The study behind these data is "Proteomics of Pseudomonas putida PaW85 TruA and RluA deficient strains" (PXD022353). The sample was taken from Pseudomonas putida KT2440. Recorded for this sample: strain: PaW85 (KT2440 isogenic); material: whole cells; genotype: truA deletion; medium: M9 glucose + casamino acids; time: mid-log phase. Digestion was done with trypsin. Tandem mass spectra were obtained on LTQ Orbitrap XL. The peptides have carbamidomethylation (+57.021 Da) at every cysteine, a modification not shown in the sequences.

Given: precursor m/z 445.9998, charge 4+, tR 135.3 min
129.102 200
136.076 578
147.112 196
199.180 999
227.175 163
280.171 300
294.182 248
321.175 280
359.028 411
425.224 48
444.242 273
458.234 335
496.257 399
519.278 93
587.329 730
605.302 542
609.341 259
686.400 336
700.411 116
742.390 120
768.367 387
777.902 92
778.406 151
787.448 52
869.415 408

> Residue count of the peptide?
A total of 15 residues.

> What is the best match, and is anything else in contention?
LLAVRPYVTYFHSSK [99%]

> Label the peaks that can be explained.
y1 = 147.112; y3 = 321.175; y4 = 458.234; y5 = 605.302; y6 = 768.367; y7 = 869.415; y12^2 = 742.390; y13^2 = 777.902; b2 = 227.175; y1-18 = 129.102; a2 = 199.180; imm. Y = 136.076; y13^2 M+1 = 778.406

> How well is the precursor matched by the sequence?
The calculated m/z comes out at 445.9991, for an error of +1.6 ppm.